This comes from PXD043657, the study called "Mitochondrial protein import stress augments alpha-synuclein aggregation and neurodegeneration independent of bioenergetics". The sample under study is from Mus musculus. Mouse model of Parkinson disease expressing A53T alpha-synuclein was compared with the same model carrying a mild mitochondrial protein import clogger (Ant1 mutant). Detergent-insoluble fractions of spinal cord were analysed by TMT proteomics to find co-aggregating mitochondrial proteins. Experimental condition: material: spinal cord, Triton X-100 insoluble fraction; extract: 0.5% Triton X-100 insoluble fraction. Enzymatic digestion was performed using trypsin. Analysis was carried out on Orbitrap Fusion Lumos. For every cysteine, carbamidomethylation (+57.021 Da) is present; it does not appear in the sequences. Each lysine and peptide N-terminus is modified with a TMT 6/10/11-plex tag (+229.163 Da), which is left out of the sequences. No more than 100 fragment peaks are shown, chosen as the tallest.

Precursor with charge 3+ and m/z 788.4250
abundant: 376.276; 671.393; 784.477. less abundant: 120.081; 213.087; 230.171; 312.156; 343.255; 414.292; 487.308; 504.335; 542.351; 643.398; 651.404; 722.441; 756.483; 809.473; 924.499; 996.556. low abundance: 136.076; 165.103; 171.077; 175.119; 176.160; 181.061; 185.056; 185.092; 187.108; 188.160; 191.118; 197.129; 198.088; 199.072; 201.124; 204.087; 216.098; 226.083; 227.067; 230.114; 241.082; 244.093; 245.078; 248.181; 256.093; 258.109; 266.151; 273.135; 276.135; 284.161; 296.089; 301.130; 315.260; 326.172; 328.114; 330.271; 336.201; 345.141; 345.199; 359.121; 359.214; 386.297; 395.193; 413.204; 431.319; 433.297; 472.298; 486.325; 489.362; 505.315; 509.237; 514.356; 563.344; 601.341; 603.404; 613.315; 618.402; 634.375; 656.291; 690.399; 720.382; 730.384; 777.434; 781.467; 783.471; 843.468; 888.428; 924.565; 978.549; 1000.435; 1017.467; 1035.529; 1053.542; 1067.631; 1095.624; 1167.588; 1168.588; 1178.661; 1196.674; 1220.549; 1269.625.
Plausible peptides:
  LAQELPDVTNEDSAFQK (99%)
Calculated monoisotopic mass: 2362.2422 Da | Precursor error: +4.6 ppm | Bond coverage: 15 of 16 | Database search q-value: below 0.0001 | Protein: Regulator of microtubule dynamics protein 3 (Rmdn3, Q3UJU9) | Precursor neutral mass: 2362.253 Da
Fragment assignments:
F immonium 120.081
int PD-CO 185.092
int TN-H2O 198.088
int VT 201.124
int PD 213.087
int TN 216.098
int NE-H2O 226.083
int ED-H2O 227.067
int QE-CO 230.114
whole tag 230.171
int NE 244.093
int ED 245.078
int QE 258.109
int FQ 276.135
int PDV 312.156
a1 315.260
int LPD 326.172
b1 343.255
int TNE 345.141
int NED 359.121
y1 376.276
a2 386.297
int PDVT 413.204
b2 414.292
y2-H2O 486.325
y2-NH3 487.308
y2 504.335
a3 514.356
b3 542.351
y3-NH3 634.375
a4 643.398
y3 651.404
int PDVTNE 656.291
b4 671.393
y4 722.441
a5 756.483
b5 784.477
y5 809.473
y6 924.499
b7-H2O 978.549
b7 996.556
y7-H2O 1035.529
y7 1053.542
a8 1067.631
b8 1095.624
y8 1167.588
y8 M+1 1168.588
b9-H2O 1178.661
b9 1196.674